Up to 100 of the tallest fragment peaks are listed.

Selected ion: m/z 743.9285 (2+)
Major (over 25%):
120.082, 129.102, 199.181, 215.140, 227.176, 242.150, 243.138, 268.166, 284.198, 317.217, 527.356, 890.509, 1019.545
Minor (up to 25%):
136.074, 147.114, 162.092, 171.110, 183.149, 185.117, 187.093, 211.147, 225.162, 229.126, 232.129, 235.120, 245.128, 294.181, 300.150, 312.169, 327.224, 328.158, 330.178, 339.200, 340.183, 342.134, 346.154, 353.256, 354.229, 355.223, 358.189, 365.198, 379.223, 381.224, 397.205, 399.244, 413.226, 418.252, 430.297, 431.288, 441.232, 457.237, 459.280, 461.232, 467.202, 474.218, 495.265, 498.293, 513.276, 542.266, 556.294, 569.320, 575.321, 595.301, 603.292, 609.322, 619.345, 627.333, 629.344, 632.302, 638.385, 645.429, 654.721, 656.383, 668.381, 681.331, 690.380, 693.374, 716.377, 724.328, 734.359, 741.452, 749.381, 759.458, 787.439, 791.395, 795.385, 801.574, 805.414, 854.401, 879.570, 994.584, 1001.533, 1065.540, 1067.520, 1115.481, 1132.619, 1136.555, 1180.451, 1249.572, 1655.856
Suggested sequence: LLGALESFEPLGLK, 99%
Mods: none
Share of listed intensity explained: 37%
From protein: Predicted rRNA methylases (Cgl1412, Q8NQM2)
Location: 70-83
Organism: Corynebacterium glutamicum
Precursor neutral mass: 1485.842 Da
Explained peaks: 120.082 F immonium; 129.102 y_1-18; 147.114 y_1; 199.181 a_2; 227.176 b_2; 242.150 LGA internal; 268.166 PLG internal; 284.198 b_3; 317.217 y_3; 430.297 y_4; 527.356 y_5; 638.385 y_6-18; 890.509 y_8; 1001.533 y_9-18; 1019.545 y_9; 1132.619 y_10

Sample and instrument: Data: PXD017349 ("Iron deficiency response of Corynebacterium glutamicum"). The material is from Corynebacterium glutamicum ATCC 13032. Sample details: strain: ATCC 13032; genotype: wild type; material: cells; medium: glucose minimal medium; time: late exponential phase; treatment: regular iron; dose: 36 µM iron. The enzyme used for digestion was trypsin. Instrument used: TripleTOF 6600.